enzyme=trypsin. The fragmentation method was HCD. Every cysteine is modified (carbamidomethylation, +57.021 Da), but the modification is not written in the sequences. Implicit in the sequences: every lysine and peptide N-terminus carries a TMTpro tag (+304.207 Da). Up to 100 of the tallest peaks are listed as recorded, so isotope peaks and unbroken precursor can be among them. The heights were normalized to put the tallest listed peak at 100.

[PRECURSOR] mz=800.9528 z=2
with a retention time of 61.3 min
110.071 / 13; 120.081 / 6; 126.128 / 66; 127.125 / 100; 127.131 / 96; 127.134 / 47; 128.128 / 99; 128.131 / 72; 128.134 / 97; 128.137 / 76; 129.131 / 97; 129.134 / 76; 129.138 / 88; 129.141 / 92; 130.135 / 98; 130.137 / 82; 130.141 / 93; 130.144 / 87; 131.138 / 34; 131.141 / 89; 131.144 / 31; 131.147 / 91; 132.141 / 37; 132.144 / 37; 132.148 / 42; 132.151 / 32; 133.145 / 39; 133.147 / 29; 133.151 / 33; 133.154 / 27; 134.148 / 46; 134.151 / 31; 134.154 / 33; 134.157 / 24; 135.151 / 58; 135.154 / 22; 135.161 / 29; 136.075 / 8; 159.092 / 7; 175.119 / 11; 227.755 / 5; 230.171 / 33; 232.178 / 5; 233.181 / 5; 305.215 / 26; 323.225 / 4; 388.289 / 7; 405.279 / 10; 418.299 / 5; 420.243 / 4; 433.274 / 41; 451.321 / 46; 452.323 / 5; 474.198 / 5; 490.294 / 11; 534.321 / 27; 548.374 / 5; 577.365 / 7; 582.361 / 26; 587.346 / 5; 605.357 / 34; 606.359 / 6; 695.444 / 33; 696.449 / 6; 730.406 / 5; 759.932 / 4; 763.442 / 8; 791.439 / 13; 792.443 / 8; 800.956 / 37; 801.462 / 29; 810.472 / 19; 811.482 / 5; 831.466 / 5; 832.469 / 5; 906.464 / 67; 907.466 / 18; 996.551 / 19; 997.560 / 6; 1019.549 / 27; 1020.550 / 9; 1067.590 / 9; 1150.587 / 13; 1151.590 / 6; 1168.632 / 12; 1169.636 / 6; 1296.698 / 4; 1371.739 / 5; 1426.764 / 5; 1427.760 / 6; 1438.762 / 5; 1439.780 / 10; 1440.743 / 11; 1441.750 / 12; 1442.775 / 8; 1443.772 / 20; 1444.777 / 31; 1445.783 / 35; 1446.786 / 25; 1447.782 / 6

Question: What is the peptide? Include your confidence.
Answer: QTAWDLMK - 99%

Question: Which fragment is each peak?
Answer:
126.128 → tag reporter
127.125 → tag reporter
127.131 → tag reporter
127.134 → tag reporter
128.128 → tag reporter
128.131 → tag reporter
128.134 → tag reporter
128.137 → tag reporter
129.131 → tag reporter
129.134 → tag reporter
129.138 → tag reporter
129.141 → tag reporter
130.135 → tag reporter
130.137 → tag reporter
130.141 → tag reporter
130.144 → tag reporter
131.138 → tag reporter
131.141 → tag reporter
131.144 → tag reporter
131.147 → tag reporter
132.141 → tag reporter
132.144 → tag reporter
132.148 → tag reporter
132.151 → tag reporter
133.145 → tag reporter
133.147 → tag reporter
133.151 → tag reporter
133.154 → tag reporter
134.148 → tag reporter
134.151 → tag reporter
134.154 → tag reporter
134.157 → tag reporter
135.151 → tag reporter
135.154 → tag reporter
135.161 → tag reporter
159.092 → Imm-W
305.215 → whole tag
405.279 → a1
433.274 → b1
451.321 → y1
452.323 → y1 13C
474.198 → TAWD internal
534.321 → b2
577.365 → a3
582.361 → y2
587.346 → b3-18
605.357 → b3
606.359 → b3 13C
695.444 → y3
696.449 → y3 13C
763.442 → a4
791.439 → b4
792.443 → b4 13C
800.956 → precursor^2
801.462 → precursor^2 13C
810.472 → y4
811.482 → y4 13C
906.464 → b5
907.466 → b5 13C
996.551 → y5
997.560 → y5 13C
1019.549 → b6
1020.550 → b6 13C
1067.590 → y6
1150.587 → b7
1151.590 → b7 13C
1168.632 → y7
1169.636 → y7 13C